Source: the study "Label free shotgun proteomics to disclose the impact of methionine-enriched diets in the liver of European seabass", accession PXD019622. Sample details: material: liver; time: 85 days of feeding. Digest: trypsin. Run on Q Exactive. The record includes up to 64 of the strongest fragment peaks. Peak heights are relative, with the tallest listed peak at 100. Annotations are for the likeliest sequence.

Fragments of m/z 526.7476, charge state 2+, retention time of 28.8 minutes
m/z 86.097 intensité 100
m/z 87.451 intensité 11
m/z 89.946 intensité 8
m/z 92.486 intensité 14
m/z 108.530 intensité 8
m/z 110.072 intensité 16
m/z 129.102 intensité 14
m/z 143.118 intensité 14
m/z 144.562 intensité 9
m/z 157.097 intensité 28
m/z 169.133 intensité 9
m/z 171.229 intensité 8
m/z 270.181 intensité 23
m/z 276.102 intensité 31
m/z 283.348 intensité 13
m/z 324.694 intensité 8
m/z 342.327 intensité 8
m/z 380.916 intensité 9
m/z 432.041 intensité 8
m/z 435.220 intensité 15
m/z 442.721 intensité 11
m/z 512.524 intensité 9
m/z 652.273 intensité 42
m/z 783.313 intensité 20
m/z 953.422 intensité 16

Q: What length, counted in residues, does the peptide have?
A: It has 10 residues.

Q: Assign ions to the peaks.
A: L/I immonium at 86.10, a2 at 129.10, b2 at 157.10, b3 at 270.18, y4 at 435.22, y6 at 652.27, y7 at 783.31, y9 at 953.42

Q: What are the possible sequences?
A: VGLMGC[Carbamidomethyl]NSSK, probability 0.99

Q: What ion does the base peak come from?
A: The signal at m/z 86.097 corresponds to L/I immonium, namely the immonium ion of leucine or isoleucine.